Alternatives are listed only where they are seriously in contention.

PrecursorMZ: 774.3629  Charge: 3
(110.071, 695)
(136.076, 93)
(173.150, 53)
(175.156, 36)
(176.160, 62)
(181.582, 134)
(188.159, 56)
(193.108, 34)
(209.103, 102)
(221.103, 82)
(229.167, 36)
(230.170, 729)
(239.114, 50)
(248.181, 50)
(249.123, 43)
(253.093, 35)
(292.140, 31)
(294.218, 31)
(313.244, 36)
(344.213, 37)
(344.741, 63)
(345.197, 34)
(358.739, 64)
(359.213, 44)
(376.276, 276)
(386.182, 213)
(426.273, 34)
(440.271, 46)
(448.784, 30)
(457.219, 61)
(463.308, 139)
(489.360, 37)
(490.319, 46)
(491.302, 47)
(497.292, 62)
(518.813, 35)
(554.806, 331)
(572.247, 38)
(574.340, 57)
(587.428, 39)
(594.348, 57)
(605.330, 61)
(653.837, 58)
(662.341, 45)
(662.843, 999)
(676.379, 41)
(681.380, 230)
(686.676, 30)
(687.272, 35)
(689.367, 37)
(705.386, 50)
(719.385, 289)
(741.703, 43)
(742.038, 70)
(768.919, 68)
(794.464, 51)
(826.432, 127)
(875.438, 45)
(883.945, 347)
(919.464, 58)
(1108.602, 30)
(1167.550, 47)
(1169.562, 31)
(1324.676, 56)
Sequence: (tmt)-K(tmt)EYNDTDLVDDAHT(ph)F
Conf.: confident, 99%
Share of listed intensity explained: 69%; Bond coverage: 12 of 14; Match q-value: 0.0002; Observed mass: 2320.067 Da; Order taken from the database: H13-F15
Explained peaks:
587.428: b1
294.218: b1++
358.739: b2++
440.271: b3++
497.292: b4++
1108.602: b5
554.806: b5++
605.330: b6++
1324.676: b7
662.843: b7++
719.385: b8++
768.919: b9++
826.432: b10++
883.945: b11++
919.464: b12++
249.123: y2-H3PO4
386.182: y3-H3PO4
457.219: y4-H3PO4
572.247: y5-H3PO4
687.272: y6-H3PO4
653.837: b7-H2O++
875.438: b11-NH3++
741.703: precursor-H3PO4+++
209.103: internal-AH
110.071: H immonium
136.076: Y immonium
230.170: tag ion
742.038: precursor-H3PO4+++ iso1

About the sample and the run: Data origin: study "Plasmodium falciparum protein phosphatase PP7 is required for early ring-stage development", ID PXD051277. Source species: Plasmodium falciparum 3D7. Saponin-lysed schizont pellets, urea lysis, LysC/trypsin digestion, TMT10plex labelling and pooling, SMOAC (TiO2 then Fe-NTA) phosphopeptide enrichment, basic reversed-phase fractionation; Orbitrap Eclipse with HCD MS2 or SPS-MS3 acquisition. Recorded for this sample: strain: 3D7 DiCre PP7-HA:loxP; material: schizonts (saponin-lysed parasite pellet); medium: RPMI 1640 with Albumax II in human erythrocytes; extract: SMOAC phosphopeptide enrichment, basic reversed-phase fractionation; tmt channels: vehicle (DMSO) vs rapamycin-induced PP7 disruption, 5 each; fraction: fraction 4. Proteins were cut into peptides with trypsin. Acquired on Orbitrap Eclipse with HCD.